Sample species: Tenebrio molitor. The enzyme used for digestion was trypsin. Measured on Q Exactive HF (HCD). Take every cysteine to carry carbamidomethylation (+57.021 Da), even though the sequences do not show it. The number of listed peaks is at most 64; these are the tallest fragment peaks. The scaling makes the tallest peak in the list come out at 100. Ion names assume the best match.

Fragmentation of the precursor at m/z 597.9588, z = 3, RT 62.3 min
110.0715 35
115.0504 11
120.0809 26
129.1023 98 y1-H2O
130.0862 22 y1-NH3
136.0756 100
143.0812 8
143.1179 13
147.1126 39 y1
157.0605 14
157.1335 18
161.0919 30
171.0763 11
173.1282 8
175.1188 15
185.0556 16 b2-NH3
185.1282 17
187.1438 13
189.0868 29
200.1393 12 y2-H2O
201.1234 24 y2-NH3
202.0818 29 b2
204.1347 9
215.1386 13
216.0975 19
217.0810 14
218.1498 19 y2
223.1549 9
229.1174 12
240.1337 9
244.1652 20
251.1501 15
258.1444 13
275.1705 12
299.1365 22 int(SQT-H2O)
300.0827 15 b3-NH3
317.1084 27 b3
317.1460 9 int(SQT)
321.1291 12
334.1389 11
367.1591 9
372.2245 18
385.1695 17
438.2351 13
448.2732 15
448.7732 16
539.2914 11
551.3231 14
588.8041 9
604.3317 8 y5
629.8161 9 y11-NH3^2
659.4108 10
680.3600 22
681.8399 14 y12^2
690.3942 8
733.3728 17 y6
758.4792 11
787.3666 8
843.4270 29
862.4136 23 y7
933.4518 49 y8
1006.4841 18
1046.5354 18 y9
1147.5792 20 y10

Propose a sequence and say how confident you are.
SNDLSQTLAEEEEKAK - 0.99